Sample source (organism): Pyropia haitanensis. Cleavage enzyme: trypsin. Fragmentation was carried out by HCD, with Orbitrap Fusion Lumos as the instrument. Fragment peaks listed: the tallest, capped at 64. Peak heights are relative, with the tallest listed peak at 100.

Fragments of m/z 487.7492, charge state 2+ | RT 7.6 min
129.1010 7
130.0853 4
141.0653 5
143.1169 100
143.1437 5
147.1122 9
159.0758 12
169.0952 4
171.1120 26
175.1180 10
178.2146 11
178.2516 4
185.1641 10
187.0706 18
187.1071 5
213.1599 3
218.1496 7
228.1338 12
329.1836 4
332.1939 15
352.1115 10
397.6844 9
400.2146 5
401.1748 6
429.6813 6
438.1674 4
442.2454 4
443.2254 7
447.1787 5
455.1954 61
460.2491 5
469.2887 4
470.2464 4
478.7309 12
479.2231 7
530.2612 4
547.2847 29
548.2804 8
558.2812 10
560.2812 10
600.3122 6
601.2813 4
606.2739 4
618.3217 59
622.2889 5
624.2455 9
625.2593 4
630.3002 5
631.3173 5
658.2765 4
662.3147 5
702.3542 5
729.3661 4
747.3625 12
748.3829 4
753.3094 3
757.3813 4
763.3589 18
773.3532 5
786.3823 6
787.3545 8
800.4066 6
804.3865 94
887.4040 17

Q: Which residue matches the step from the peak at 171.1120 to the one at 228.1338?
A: Delta = 57.0218; match: glycine (G) (residue mass 57.0215).

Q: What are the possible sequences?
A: GLGEASQNAK
Reliability: 99%

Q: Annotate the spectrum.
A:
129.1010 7 y1-H2O
130.0853 4 y1-NH3
141.0653 5 internal AS-H2O
143.1169 100 a2
143.1437 5 unknown
147.1122 9 y1
159.0758 12 internal AS
169.0952 4 unknown
171.1120 26 b2
175.1180 10 unknown
178.2146 11 unknown
178.2516 4 unknown
185.1641 10 unknown
187.0706 18 internal GE
187.1071 5 unknown
213.1599 3 unknown
218.1496 7 y2
228.1338 12 b3
329.1836 4 unknown
332.1939 15 y3
352.1115 10 unknown
397.6844 9 unknown
400.2146 5 unknown
401.1748 6 internal ASQN
429.6813 6 unknown
438.1674 4 unknown
442.2454 4 unknown
443.2254 7 y4-NH3
447.1787 5 unknown
455.1954 61 unknown
460.2491 5 y4
469.2887 4 unknown
470.2464 4 unknown
478.7309 12 unknown
479.2231 7 unknown
530.2612 4 y5-NH3
547.2847 29 y5
548.2804 8 unknown
558.2812 10 unknown
560.2812 10 unknown
600.3122 6 y6-H2O
601.2813 4 unknown
606.2739 4 unknown
618.3217 59 y6
622.2889 5 unknown
624.2455 9 unknown
625.2593 4 unknown
630.3002 5 unknown
631.3173 5 unknown
658.2765 4 unknown
662.3147 5 unknown
702.3542 5 unknown
729.3661 4 y7-H2O
747.3625 12 y7
748.3829 4 unknown
753.3094 3 unknown
757.3813 4 unknown
763.3589 18 unknown
773.3532 5 unknown
786.3823 6 y8-H2O
787.3545 8 y8-NH3
800.4066 6 unknown
804.3865 94 y8
887.4040 17 unknown

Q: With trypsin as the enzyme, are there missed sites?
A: No missed sites.

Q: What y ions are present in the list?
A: y1, y2, y3, y4, y5, y6, y7 and y8.

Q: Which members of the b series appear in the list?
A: b2 and b3.